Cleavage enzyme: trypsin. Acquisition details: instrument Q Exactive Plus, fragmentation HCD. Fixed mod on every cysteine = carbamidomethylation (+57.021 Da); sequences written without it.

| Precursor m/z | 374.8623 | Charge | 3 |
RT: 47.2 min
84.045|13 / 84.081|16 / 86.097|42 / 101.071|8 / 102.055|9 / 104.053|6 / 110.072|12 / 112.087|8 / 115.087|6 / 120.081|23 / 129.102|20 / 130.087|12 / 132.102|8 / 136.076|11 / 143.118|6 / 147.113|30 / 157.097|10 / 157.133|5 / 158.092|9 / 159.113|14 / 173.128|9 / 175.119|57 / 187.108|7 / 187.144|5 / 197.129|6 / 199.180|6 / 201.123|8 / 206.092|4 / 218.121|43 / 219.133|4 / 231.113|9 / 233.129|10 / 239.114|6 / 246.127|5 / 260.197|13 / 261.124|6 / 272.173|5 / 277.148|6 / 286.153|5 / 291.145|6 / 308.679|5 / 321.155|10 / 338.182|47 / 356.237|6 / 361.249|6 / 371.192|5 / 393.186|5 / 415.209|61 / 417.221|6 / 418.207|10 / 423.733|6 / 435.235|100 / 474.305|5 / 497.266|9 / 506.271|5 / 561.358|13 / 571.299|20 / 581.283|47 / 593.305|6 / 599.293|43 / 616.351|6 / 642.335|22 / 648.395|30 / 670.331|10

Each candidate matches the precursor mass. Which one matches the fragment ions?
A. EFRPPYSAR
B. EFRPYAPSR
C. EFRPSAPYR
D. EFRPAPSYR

C; EFRPSAPYR. The number of matched b and y ions is 4 for A, 4 for B, 8 for C and 5 for D.

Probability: 0.99
Fragment ions: 84.045 = E-H2O immonium, 102.055 = a1, 112.087 = R-NH3 immonium, 120.081 = F immonium, 136.076 = Y immonium, 158.092 = y1-NH3, 175.119 = y1, 218.121 = y3++, 233.129 = internal-PY-CO, 261.124 = internal-PY, 321.155 = y2-NH3, 338.182 = y2, 415.209 = b3-H2O, 418.207 = y3-NH3, 423.733 = y7++, 435.235 = y3, 497.266 = y8++, 506.271 = y4, 593.305 = y5, 599.293 = b5-H2O, 670.331 = b6-H2O